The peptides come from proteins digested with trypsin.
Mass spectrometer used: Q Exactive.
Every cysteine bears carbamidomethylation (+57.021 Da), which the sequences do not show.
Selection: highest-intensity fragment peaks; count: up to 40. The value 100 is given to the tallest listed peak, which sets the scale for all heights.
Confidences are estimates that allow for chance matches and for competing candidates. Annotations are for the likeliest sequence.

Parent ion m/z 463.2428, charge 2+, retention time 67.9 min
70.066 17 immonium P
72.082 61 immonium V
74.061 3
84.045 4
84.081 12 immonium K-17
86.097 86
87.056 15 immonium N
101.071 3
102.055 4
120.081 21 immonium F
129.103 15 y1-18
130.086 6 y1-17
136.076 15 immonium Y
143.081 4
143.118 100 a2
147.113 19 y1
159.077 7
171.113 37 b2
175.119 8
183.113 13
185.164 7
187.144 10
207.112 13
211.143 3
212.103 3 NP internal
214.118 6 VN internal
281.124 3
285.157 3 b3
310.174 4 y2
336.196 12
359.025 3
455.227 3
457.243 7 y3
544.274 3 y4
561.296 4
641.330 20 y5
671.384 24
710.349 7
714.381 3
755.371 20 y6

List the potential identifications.
- AVNPSFYK	99%